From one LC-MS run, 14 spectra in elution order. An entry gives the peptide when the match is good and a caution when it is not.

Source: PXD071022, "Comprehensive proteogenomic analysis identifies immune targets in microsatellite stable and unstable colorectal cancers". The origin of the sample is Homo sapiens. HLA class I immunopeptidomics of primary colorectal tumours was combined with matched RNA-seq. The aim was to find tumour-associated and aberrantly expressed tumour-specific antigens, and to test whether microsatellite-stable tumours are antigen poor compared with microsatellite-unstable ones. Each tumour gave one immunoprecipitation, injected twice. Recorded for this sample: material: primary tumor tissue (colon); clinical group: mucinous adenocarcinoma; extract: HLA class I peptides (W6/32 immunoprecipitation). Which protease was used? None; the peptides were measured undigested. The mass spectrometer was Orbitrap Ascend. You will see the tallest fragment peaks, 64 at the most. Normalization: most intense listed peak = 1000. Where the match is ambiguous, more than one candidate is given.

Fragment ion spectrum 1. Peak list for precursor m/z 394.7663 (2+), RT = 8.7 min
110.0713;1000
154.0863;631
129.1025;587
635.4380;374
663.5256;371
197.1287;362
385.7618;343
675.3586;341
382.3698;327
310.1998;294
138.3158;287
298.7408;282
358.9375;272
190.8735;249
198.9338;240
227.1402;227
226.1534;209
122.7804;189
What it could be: none found

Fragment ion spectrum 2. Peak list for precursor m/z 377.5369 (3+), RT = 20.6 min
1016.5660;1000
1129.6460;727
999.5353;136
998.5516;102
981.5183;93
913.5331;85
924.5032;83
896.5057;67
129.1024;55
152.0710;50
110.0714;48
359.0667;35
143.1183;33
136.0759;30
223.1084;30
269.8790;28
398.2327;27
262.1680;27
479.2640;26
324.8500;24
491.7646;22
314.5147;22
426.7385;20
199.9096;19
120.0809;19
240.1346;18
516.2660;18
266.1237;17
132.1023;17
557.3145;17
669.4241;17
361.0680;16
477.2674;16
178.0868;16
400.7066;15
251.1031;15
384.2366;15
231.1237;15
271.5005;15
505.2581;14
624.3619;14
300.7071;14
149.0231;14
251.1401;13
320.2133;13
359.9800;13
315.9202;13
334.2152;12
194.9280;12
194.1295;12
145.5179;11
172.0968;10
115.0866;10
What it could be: no reliable match

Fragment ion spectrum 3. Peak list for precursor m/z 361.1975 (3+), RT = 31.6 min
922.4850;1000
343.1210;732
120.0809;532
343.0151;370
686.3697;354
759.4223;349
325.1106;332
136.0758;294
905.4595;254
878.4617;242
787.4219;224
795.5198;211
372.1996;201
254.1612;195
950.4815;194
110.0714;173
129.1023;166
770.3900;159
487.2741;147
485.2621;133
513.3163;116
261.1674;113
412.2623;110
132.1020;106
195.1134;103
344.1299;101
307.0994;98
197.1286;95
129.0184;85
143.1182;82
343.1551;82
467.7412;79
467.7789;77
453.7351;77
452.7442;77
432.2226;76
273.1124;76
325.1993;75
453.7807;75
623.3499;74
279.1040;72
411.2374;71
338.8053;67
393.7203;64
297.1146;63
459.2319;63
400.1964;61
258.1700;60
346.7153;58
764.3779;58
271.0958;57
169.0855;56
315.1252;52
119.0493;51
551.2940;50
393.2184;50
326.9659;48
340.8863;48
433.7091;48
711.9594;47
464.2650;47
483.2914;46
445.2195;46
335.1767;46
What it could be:
  RSQSARTYL, 0.75
Labelled peaks:
132.1020,y1
623.3499,y5
372.1996,b3
459.2319,b4
686.3697,b6
787.4219,b7
950.4815,b8
335.1767,b6-NH3 2+
770.3900,b7-NH3
759.4223,a7
922.4850,a8
136.0758,immonium Y

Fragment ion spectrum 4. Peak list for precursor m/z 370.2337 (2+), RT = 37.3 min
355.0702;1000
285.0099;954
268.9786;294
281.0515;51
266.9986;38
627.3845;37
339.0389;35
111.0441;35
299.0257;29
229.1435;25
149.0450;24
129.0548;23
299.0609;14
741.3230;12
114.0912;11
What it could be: unknown

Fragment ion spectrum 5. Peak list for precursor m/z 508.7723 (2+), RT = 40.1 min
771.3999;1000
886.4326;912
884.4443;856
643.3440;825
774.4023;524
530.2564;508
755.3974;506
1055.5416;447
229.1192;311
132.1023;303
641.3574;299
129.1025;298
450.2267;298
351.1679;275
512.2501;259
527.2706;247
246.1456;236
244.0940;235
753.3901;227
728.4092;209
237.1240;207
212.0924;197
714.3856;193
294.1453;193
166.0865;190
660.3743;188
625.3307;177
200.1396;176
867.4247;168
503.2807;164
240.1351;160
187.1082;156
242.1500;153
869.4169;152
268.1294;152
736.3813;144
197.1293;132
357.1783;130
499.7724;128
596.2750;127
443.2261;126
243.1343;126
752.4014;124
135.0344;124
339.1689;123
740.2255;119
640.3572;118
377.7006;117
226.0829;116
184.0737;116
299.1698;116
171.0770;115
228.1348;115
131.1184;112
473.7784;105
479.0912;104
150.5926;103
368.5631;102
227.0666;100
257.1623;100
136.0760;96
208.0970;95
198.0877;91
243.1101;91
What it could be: unknown

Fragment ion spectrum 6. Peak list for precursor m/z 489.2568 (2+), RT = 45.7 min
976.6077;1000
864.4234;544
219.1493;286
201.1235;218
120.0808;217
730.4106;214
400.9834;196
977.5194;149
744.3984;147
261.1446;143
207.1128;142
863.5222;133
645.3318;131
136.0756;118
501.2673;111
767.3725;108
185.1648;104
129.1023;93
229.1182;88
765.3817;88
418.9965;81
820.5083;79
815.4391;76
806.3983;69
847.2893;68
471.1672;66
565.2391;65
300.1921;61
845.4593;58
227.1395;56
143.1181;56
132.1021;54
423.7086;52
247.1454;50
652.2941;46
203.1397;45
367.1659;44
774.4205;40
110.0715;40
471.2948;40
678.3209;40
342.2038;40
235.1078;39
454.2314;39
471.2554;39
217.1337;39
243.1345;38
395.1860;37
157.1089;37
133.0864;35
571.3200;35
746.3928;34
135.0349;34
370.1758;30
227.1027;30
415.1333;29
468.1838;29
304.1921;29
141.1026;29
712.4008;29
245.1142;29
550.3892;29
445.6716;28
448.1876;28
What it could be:
  LPDQSHPAL, 0.90
Labelled peaks:
132.1021,y1
203.1397,y2
300.1921,y3
767.3725,y7
864.4234,y8
454.2314,b4
678.3209,b6
423.7086,b8 2+
110.0715,immonium H

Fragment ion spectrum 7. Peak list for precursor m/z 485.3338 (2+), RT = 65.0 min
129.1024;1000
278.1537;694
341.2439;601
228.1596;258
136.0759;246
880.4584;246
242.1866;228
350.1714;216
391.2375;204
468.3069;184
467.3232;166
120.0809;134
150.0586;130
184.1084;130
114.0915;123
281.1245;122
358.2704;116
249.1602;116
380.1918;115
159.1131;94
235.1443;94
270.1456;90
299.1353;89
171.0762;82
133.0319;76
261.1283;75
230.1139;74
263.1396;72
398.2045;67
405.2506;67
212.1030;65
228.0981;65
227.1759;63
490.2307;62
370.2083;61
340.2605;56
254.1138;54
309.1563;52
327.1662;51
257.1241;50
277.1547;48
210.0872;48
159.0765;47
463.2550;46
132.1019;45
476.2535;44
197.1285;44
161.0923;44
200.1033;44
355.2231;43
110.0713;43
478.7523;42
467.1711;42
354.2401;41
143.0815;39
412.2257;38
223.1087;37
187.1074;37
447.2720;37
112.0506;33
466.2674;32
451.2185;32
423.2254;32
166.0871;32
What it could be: unassigned

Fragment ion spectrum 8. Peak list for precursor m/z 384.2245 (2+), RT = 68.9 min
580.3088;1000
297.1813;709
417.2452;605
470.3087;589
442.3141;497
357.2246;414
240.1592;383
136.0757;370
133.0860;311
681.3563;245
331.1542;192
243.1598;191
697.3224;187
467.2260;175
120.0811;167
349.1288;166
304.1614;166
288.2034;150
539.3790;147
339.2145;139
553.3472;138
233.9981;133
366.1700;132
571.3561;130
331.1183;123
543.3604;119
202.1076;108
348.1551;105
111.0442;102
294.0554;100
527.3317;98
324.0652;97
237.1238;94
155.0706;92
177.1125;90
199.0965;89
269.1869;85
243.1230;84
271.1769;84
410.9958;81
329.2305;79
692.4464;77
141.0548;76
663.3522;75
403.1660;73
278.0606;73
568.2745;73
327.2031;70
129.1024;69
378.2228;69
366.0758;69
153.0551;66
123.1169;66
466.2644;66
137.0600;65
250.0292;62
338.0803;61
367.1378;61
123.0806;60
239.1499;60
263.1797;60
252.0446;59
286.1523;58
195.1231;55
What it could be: unknown

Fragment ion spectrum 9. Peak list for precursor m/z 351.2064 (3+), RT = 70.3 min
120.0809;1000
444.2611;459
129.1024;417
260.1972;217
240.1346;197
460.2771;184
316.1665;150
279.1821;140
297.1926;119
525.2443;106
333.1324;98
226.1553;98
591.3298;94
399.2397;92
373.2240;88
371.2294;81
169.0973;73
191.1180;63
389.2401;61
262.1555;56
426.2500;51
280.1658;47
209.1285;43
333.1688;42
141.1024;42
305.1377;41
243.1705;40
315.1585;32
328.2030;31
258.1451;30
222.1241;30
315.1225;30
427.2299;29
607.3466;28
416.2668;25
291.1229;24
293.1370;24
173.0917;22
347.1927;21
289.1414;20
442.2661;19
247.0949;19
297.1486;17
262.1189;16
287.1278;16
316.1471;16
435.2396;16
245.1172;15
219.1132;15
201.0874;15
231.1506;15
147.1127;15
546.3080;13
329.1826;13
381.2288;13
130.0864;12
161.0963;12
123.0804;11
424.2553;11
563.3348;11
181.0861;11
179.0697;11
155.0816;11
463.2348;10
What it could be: no peptide assigned

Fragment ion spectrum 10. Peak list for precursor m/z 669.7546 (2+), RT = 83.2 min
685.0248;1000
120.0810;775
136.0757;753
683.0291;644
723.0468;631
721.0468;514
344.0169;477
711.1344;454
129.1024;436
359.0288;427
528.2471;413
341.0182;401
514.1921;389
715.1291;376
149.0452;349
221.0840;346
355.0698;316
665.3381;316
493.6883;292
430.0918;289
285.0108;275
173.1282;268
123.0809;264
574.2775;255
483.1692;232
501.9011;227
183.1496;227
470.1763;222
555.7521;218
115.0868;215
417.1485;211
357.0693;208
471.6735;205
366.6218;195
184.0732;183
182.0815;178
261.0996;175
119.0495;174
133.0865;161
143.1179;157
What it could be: unassigned

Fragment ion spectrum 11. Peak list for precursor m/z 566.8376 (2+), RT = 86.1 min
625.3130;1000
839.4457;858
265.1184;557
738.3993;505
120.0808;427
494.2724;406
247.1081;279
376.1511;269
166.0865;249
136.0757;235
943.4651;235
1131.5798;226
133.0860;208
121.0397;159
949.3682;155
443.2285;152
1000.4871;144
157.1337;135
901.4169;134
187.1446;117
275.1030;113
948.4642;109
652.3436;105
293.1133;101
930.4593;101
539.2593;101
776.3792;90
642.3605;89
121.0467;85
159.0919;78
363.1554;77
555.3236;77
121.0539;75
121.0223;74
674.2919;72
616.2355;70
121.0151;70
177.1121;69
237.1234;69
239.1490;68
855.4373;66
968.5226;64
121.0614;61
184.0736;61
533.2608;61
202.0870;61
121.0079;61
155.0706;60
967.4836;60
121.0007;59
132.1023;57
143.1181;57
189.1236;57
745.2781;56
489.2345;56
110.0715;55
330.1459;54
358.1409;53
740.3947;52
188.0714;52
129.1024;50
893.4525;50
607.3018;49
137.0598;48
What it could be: no reliable match

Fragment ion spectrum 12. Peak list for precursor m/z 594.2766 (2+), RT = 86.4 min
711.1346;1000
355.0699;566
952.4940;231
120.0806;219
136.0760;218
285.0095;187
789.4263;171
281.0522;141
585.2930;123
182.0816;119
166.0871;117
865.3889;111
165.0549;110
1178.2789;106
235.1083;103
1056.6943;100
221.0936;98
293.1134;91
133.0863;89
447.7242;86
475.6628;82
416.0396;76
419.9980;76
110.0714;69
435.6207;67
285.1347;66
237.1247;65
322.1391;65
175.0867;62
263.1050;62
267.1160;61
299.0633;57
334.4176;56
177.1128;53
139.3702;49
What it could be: unassigned

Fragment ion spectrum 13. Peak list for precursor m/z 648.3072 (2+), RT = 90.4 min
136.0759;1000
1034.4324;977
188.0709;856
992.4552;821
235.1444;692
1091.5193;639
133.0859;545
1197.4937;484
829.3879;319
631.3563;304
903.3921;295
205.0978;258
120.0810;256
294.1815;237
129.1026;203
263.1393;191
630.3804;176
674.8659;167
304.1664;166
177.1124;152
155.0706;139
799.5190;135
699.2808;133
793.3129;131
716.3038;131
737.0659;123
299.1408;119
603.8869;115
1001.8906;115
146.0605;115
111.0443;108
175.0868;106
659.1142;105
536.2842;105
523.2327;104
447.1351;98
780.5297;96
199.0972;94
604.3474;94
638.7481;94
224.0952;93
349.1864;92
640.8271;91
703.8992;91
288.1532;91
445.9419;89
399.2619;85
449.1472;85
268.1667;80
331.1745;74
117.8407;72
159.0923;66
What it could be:
  VYNDHSIYVW, 0.95
Labelled peaks:
205.0978,y1
304.1664,y2
263.1393,b2
716.3038,b6
829.3879,b7
992.4552,b8
1091.5193,b9
699.2808,b6-NH3
235.1444,a2
349.1864,a3
136.0759,immonium Y
159.0923,immonium W

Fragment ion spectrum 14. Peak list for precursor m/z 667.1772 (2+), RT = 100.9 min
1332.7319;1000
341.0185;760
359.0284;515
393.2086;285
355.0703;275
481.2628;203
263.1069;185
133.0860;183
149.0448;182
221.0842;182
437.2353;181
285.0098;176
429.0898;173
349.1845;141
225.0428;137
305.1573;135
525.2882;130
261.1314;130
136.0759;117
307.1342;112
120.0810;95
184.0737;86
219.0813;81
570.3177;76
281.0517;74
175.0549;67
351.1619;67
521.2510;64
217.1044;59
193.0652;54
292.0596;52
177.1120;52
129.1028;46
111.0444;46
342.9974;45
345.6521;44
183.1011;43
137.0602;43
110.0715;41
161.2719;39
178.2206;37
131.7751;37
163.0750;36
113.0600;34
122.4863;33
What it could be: no peptide assigned